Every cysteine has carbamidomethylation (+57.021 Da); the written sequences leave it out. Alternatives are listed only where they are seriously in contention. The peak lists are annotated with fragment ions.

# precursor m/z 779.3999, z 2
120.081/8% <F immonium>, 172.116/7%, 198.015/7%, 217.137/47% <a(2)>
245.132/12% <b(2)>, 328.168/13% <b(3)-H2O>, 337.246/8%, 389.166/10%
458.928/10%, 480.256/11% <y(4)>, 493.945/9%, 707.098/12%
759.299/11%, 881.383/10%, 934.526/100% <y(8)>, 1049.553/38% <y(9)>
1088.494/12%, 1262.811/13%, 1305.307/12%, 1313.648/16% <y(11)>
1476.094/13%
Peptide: MLTYDPMLLFTGR, probable, 90%
Modified residues: none | Molecular formula: C71H112N16O19S2 | Matched intensity: 65% | Backbone bonds with an ion: 4 of 12 | Protein's organism: Mus musculus | Neutral mass: 1556.785 Da | Residues whose order the peaks leave open: M1-L2, T3-Y4, P6-L9, F10-R13

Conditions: Sample origin: Mus musculus. Conditions of this sample: strain: RENCA; tumor type: renal cancer; extract: membrane-enriched fraction. Proteins were cut into peptides with trypsin. Instrument used: Q Exactive. Fragmentation used: HCD.